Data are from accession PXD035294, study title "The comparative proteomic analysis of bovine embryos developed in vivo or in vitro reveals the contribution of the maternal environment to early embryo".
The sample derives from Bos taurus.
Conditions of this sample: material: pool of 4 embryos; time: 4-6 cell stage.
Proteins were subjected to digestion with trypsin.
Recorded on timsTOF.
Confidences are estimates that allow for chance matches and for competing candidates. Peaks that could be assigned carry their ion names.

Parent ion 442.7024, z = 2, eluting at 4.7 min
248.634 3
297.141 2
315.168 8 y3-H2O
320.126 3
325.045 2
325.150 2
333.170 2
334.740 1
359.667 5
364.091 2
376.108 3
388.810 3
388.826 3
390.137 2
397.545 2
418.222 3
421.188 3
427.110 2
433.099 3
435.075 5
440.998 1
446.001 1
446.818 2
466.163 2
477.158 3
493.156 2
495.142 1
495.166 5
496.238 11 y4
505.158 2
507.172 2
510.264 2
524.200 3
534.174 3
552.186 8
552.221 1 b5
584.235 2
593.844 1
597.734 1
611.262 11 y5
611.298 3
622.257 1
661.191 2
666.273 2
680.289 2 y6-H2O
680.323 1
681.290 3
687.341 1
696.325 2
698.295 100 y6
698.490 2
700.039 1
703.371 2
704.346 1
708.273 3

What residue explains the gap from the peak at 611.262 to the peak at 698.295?
gap=87.033; residue=serine (S); residue mass=87.032

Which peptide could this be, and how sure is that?
#1 SVSDYEGK 0.99

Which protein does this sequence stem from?
Protein disulfide-isomerase (P4HB, P05307), residues 266 to 273.

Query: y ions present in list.
y4, y5 and y6.